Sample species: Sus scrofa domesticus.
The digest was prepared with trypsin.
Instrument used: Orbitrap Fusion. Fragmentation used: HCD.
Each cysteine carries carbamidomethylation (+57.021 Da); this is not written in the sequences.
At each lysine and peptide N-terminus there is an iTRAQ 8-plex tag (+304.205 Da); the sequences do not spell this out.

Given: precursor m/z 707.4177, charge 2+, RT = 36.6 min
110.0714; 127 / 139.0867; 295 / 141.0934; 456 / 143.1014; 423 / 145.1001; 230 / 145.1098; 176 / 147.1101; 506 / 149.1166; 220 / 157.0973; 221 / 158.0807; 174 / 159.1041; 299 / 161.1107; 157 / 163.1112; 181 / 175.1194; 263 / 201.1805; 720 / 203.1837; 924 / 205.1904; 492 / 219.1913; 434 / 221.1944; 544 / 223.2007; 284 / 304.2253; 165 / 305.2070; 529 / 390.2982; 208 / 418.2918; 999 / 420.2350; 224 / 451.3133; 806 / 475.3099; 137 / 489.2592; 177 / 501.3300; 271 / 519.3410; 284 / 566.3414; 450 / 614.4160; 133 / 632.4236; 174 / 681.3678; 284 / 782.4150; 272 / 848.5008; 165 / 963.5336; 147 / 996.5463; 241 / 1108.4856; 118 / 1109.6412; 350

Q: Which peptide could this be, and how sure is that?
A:
1. ITITN(+0.98)DK 0.99

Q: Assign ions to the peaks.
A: 451.3133 y1, 566.3414 y2, 681.3678 y3, 782.4150 y4, 996.5463 y6, 418.2918 b1, 519.3410 b2, 632.4236 b3, 848.5008 b5, 501.3300 b2-H2O, 614.4160 b3-H2O, 390.2982 a1

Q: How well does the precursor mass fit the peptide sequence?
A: A theoretical m/z of 707.4241 puts the error at -9.0 ppm.

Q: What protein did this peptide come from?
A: Heat shock 70 kDa protein 1B (HSPA1B, Q6S4N2), residues 501 to 507; the same sequence is also encoded elsewhere (other genes: 25).

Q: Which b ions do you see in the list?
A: b1, b2, b3 and b5.

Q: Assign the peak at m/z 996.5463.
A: mz=996.5463; ion=y6; description=the last 6 residues (TITNDK), charge 1+